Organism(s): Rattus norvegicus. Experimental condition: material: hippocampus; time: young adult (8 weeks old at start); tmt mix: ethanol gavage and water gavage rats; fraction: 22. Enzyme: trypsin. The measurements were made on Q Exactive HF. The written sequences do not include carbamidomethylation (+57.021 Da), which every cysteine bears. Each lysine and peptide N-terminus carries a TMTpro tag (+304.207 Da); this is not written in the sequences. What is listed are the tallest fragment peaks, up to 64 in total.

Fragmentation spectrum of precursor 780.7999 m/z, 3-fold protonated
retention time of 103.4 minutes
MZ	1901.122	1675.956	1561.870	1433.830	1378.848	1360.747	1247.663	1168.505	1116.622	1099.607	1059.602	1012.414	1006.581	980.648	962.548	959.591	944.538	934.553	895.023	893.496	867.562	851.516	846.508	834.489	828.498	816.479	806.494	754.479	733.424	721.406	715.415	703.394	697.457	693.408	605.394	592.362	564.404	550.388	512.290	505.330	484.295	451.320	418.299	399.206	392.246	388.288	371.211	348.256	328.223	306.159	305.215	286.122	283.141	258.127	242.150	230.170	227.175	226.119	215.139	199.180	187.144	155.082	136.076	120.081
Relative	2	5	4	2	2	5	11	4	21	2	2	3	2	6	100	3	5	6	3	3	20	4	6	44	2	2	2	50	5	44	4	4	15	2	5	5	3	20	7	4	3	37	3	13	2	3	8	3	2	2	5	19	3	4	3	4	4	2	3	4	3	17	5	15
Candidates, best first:
#1 SLSEIQPGMLLIGFVK 99%
PTMs: only the fixed ones
Calculated mass: 2339.3784 Da
Share of listed intensity explained: 83%
Bonds covered: 15 of 15
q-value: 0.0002
Measured neutral mass: 2339.378 Da
Annotated peaks:
120.081 F immonium
155.082 int PG
199.180 int LL-CO
226.119 int QP
227.175 int LL
242.150 int IQ
283.141 int QPG
286.122 int PGM
305.215 intact tag
392.246 b1
399.206 int PGML
451.320 y1
505.330 b2
512.290 int PGMLL
550.388 y2
592.362 b3
693.408 a4
697.457 y3
703.394 b4-H2O
721.406 b4
754.479 y4
806.494 a5
816.479 b5-H2O
834.489 b5
867.562 y5
934.553 a6
944.538 b6-H2O
962.548 b6
980.648 y6
1059.602 b7
1116.622 b8
1247.663 b9
1360.747 b10
1378.848 y10